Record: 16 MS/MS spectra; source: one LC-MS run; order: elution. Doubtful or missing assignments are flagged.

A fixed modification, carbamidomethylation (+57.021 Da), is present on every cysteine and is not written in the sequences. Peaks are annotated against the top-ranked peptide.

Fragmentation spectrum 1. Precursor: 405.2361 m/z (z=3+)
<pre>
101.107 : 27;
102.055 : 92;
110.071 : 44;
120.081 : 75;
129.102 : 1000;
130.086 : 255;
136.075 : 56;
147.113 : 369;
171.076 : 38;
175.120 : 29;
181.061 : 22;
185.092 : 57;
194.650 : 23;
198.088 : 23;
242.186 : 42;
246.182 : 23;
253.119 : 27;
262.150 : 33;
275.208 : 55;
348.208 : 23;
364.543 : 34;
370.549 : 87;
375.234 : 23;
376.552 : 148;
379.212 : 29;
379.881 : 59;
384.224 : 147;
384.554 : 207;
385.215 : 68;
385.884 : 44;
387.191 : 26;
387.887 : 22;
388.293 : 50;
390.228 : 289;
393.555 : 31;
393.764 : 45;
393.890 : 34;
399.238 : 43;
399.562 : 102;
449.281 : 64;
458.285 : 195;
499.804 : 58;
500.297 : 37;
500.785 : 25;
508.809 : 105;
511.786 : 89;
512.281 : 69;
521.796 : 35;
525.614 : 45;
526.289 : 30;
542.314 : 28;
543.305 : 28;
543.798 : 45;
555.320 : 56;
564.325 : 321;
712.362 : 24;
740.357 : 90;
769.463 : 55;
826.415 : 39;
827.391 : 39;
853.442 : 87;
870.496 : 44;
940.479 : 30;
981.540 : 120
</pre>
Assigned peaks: no assignments
Rank 1: unidentified

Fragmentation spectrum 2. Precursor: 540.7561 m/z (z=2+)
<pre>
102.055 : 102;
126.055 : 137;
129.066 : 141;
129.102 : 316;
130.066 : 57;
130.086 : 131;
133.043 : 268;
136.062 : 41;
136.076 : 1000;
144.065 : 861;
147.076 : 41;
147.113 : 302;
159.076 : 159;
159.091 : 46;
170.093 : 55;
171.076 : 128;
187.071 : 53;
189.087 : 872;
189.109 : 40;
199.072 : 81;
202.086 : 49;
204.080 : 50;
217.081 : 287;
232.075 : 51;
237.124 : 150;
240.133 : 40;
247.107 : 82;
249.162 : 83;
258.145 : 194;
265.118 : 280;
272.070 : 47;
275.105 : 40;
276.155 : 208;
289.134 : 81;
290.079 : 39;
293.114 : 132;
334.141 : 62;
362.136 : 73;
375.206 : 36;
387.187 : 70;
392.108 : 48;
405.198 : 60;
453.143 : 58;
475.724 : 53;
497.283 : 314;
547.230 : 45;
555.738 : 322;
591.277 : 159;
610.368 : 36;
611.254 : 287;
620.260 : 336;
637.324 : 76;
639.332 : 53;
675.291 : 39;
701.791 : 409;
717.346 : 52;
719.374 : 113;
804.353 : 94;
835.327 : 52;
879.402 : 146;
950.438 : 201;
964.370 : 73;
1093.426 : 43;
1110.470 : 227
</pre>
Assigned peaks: no assignments
Rank 1: no confident match
Seems to contain ions of: DTYECACKWEEK, 3+, precursor 540.22. Ions: 147.113 is y1, 217.081 is b2, 276.155 is y2, 405.198 is y3, 591.277 is y4, 719.374 is y5, 879.402 is y6, 950.438 is y7, 1110.470 is y8

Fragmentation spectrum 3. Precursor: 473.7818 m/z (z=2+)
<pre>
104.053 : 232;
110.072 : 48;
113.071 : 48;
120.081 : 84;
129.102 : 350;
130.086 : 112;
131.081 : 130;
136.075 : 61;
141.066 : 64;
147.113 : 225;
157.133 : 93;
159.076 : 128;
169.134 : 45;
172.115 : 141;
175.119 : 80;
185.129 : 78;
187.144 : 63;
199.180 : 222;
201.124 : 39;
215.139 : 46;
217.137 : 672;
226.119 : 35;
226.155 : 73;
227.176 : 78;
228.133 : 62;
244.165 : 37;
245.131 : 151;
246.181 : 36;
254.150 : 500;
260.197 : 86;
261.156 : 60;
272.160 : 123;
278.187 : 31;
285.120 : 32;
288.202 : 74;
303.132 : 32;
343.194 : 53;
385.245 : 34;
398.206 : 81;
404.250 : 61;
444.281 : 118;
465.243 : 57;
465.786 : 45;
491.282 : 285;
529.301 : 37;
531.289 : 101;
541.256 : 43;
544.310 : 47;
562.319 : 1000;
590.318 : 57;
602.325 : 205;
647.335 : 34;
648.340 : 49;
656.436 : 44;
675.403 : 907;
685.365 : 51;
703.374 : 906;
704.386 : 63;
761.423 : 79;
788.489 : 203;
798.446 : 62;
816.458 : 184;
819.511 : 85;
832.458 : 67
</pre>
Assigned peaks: 147.113 is y1 +K, 260.197 is y2 +I, 404.250 is y4 +GS, 491.282 is y5 +S, 562.319 is y6 +A, 675.403 is y7 +I, 788.489 is y8 +I, 159.076 is b2 +GT, 272.160 is b3 +I, 385.245 is b4 +I, 129.102 is y1-H2O, 130.086 is y1-NH3, 544.310 is y6-H2O, 141.066 is b2-H2O, 254.150 is b3-H2O, 131.081 is a2, 244.165 is a3, 157.133 is IA-CO internal, 185.129 is IA internal, 187.144 is TI-CO internal, 199.180 is II-CO internal, 201.124 is SI internal, 215.139 is TI internal, 227.176 is II internal, 303.132 is ASGS internal
Rank 1: GTIIASGSIK (confident, 99%)

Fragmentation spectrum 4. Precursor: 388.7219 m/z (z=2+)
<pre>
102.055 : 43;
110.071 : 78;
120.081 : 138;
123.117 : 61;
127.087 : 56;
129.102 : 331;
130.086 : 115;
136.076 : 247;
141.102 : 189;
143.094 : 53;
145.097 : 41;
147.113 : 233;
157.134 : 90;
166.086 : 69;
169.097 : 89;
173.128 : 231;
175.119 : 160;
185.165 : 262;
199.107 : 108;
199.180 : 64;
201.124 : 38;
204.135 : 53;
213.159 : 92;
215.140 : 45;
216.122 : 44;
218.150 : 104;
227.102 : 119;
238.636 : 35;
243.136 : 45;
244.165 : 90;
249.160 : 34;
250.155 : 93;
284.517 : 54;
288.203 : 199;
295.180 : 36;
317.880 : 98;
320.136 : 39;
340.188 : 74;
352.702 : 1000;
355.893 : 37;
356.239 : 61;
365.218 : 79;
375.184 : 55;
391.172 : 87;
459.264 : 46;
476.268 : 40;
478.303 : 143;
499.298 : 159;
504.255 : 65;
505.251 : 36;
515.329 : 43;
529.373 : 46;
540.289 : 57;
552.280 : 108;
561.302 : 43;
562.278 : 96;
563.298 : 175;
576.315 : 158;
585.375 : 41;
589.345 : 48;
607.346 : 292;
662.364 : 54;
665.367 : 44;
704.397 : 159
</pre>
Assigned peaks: no assignments
Rank 1: no confident match

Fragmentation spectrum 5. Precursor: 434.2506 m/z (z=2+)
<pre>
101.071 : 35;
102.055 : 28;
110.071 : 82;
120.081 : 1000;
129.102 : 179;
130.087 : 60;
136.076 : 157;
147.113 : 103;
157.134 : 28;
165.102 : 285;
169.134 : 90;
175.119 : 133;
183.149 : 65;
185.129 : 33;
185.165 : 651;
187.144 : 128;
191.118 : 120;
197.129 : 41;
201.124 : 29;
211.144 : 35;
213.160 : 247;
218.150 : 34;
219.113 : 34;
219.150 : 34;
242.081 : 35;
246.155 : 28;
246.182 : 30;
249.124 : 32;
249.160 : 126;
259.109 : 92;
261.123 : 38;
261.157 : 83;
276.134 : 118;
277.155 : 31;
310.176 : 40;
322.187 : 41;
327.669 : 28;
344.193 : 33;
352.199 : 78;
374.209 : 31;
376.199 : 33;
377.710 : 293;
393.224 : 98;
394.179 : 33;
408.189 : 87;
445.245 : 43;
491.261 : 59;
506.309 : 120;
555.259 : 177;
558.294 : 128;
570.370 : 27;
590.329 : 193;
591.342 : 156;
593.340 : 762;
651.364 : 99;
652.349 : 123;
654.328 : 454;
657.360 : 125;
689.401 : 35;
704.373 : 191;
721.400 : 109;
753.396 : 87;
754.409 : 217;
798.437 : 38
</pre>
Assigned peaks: 147.113 is y1 +K, 310.176 is y2 +Y, 558.294 is y4 +TF, 657.360 is y5 +V, 754.409 is y6 +P, 377.710 is y6++, 211.144 is b2 +LP, 129.102 is y1-H2O, 130.087 is y1-NH3, 183.149 is a2, 445.245 is PVTF internal, 120.081 is Imm-F, 136.076 is Imm-Y
Rank 1: LPVTFYK (leaning, 80%); or something else (doubtful, 20%)
Further peaks fit a co-eluting peptide: FQSIFAR, 2+, precursor 434.74. Ions: 175.119 is y1, 246.155 is y2, 276.134 is b2, 393.224 is y3, 506.309 is y4, 593.340 is y5, 721.400 is y6

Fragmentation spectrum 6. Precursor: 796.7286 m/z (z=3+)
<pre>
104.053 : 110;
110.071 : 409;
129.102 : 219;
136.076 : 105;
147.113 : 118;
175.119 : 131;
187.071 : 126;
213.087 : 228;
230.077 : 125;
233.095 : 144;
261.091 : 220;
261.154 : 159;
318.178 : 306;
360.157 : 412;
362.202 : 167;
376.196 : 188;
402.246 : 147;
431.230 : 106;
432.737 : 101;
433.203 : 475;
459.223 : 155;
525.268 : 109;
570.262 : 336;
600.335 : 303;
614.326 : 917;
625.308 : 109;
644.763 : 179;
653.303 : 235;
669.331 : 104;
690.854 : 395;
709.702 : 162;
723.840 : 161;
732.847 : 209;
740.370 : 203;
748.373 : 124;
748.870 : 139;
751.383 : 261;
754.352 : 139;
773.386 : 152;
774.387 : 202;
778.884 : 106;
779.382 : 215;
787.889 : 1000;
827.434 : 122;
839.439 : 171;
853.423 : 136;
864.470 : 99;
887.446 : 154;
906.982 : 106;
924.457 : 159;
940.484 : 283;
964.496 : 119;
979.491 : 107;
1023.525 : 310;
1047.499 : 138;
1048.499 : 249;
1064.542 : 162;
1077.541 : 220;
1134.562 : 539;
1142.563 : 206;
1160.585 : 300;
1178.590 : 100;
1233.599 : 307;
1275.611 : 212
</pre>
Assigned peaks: no assignments
Rank 1: unassigned
Seems to contain ions of: MEAQDSKLQTIYDIHPDGAVR, 3+, precursor 796.39. Ions: 175.119 is y1, 261.091 is b2, 402.246 is y4, 614.326 is y6, 751.383 is y7, 864.470 is y8, 979.491 is y9, 1142.563 is y10

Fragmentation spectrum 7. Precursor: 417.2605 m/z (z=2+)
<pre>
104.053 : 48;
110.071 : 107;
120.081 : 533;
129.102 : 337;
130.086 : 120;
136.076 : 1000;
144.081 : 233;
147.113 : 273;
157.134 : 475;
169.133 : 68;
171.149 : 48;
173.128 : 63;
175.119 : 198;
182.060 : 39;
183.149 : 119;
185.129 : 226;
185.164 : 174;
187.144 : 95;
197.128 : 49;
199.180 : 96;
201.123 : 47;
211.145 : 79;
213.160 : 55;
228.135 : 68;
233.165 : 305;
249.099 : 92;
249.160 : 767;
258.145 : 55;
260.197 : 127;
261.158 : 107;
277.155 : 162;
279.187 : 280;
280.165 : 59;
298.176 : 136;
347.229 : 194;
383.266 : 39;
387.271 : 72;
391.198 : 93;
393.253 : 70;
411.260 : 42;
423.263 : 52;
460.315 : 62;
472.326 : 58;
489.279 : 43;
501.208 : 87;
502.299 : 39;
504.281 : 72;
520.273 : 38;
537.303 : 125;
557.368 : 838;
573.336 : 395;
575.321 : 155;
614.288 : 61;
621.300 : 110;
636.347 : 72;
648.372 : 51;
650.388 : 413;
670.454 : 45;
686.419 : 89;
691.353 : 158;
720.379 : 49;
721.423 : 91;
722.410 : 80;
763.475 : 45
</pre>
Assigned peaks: 147.113 is y1 +K, 260.197 is y2 +I, 347.229 is y3 +S, 460.315 is y4 +I, 557.368 is y5 +P, 279.187 is y5++, 670.454 is y6 +L, 277.155 is b2 +YL, 129.102 is y1-H2O, 130.086 is y1-NH3, 249.160 is a2, 280.165 is PIS-H2O internal, 298.176 is PIS internal, 411.260 is LPIS internal, 136.076 is Imm-Y
Rank 1: YLPISIK (fairly confident, 95%)

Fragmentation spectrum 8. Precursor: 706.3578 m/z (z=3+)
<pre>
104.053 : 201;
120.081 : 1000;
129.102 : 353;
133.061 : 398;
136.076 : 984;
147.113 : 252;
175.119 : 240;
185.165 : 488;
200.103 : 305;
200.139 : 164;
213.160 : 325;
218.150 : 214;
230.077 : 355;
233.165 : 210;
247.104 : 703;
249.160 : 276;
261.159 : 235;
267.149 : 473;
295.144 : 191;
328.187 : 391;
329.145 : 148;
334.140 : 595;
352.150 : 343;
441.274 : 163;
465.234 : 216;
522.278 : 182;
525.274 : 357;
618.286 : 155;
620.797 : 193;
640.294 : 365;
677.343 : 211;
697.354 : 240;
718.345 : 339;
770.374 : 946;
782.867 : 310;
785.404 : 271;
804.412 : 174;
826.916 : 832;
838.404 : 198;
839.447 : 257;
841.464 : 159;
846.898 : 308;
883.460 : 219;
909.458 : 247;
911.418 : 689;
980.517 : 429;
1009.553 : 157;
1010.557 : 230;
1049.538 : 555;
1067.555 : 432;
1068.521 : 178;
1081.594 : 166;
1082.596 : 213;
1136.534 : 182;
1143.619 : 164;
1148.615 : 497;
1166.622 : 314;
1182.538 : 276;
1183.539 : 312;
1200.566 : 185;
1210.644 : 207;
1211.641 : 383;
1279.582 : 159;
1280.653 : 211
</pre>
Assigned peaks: no assignments
Rank 1: not identified
Seems to contain ions of: VLDLIAHM(+15.99)ASVNN, 2+, precursor 706.86. Ions: 133.061 is y1, 213.160 is b2, 247.104 is y2, 328.187 is b3, 441.274 is b4, 980.517 is b9, 1067.555 is b10, 1166.622 is b11, 1200.566 is y11

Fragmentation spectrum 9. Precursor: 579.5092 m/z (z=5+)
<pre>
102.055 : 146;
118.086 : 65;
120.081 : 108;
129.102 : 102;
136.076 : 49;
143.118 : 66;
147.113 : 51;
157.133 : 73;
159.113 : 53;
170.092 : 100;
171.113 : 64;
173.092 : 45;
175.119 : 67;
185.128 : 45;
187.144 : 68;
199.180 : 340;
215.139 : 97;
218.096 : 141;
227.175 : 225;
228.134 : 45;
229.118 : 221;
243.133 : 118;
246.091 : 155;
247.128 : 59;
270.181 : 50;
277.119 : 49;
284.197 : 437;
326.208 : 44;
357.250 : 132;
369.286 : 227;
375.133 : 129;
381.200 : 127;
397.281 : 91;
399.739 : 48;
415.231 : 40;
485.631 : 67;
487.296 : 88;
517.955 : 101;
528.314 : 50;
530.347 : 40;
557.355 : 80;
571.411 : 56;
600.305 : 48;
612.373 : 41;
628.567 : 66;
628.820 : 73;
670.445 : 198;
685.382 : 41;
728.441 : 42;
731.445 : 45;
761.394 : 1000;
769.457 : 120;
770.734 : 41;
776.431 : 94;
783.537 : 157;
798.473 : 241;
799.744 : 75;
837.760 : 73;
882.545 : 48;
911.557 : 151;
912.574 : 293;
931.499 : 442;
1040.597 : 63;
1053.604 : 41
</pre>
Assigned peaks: no assignments
Rank 1: unidentified

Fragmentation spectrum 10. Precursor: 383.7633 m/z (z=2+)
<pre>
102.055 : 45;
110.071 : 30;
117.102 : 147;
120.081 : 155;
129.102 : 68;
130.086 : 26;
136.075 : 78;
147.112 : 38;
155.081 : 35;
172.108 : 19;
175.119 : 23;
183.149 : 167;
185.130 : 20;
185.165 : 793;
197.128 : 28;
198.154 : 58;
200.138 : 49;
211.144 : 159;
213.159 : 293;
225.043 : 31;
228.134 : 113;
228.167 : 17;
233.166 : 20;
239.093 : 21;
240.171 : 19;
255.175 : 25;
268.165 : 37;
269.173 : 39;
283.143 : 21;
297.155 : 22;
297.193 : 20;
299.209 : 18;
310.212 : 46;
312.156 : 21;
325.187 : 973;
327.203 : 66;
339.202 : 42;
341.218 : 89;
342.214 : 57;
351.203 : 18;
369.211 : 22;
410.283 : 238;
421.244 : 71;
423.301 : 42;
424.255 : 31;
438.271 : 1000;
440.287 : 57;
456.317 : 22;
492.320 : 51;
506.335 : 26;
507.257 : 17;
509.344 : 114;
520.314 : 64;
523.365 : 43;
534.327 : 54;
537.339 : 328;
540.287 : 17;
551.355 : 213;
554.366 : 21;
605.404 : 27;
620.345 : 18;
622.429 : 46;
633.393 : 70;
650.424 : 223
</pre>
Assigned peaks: no assignments
Rank 1: unidentified

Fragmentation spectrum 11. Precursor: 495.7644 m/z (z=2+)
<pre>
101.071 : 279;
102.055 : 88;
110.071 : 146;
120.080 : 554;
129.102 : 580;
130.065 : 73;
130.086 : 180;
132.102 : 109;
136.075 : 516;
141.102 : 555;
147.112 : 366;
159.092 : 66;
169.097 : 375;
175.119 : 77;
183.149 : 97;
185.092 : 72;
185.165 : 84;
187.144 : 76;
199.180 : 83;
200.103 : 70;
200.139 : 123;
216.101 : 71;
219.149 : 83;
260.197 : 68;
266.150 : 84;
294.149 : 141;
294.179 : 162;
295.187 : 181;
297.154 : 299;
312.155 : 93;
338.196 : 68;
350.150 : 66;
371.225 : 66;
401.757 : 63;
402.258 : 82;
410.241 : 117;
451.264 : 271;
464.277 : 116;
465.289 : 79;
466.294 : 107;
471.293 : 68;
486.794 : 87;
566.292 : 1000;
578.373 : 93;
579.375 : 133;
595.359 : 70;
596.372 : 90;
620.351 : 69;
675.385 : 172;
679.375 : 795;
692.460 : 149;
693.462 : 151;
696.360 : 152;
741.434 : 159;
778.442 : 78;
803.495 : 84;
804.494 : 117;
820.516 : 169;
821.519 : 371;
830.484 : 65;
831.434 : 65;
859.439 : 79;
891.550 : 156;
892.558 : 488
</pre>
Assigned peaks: 147.112 is y1 +K, 294.179 is y2 +F, 566.292 is y5 +NGT, 679.375 is y6 +L, 778.442 is y7 +V, 312.155 is b3 +(-17.03)-QTV, 129.102 is y1-H2O, 130.086 is y1-NH3, 185.092 is a2, 101.071 is Imm-Q, 120.080 is Imm-F
Rank 1: (-17.03)-QTVLNGTFK (leaning, 75%); or something else (doubtful, 25%)

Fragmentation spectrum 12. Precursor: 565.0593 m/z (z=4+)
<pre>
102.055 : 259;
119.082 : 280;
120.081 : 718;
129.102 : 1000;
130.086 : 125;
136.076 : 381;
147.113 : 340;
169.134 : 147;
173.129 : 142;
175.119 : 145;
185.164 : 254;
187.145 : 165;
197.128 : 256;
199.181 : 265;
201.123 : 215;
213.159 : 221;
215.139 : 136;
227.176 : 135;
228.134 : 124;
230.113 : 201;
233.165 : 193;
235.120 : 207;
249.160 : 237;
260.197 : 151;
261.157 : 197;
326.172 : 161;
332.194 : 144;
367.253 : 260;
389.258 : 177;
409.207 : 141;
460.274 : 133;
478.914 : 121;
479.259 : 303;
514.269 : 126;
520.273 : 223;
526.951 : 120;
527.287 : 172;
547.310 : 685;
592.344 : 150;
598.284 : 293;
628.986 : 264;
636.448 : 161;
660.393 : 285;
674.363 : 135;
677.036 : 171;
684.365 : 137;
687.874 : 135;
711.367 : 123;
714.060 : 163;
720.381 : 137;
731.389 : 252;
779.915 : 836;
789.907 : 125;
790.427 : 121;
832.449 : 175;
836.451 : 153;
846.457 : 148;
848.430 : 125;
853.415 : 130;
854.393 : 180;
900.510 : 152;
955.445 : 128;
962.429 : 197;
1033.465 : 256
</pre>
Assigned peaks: no assignments
Rank 1: no peptide assigned

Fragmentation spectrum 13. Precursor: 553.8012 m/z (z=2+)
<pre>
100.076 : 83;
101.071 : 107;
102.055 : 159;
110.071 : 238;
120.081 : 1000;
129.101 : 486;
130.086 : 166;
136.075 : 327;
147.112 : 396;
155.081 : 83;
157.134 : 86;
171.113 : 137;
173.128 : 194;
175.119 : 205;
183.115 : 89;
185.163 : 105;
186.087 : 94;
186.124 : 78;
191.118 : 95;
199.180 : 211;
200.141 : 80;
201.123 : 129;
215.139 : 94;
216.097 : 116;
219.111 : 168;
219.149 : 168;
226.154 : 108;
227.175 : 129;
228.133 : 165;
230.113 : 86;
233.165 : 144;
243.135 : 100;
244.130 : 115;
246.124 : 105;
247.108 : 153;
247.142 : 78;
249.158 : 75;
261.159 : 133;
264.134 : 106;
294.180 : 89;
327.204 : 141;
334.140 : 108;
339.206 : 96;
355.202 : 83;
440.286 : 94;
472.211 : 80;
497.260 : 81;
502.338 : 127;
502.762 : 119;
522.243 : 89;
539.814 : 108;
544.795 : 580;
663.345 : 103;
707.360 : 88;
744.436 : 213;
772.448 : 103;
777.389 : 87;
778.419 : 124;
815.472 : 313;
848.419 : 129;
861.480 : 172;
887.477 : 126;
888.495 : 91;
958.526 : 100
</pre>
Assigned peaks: no assignments
Rank 1: none found

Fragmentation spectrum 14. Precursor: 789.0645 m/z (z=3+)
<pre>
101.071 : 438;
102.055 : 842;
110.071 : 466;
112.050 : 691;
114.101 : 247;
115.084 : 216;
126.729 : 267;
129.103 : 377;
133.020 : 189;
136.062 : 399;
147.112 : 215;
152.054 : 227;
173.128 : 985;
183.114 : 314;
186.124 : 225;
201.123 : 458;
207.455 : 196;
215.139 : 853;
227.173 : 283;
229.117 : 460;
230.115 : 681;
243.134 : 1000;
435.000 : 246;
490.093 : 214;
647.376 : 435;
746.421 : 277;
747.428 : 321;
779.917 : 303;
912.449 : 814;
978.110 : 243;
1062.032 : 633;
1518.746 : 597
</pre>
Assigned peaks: no assignments
Rank 1: no confident match

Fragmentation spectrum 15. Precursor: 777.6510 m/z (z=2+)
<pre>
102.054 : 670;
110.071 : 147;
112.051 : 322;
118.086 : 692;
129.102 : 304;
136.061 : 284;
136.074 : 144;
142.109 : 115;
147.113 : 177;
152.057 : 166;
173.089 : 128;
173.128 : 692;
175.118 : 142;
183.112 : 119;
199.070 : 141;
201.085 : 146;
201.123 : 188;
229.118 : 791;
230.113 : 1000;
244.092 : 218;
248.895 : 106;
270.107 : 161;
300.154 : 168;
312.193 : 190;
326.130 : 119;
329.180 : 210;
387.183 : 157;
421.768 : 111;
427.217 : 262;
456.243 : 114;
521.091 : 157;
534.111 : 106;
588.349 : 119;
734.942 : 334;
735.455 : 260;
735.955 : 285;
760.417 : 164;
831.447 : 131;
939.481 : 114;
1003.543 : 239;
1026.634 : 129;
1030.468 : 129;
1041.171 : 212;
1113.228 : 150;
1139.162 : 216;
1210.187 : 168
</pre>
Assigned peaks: no assignments
Rank 1: not identified

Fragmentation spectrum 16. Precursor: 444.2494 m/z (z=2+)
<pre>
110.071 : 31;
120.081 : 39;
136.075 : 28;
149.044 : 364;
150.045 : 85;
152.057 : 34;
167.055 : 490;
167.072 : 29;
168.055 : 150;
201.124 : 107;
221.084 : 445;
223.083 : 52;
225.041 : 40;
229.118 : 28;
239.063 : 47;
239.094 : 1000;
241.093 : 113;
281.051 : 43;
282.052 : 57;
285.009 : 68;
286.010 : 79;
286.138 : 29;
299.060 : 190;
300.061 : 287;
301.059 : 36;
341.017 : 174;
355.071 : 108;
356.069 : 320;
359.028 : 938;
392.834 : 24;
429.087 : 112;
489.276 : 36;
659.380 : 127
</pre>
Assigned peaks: no assignments
Rank 1: none found

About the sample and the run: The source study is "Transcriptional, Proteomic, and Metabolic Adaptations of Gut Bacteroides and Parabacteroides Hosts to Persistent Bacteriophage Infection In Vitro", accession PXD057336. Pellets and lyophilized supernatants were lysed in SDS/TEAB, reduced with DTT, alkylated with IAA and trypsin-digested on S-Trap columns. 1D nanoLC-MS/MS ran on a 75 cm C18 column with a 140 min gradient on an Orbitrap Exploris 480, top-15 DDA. The enzyme used for digestion was trypsin. Spectra from Orbitrap Exploris 480, fragmentation method HCD.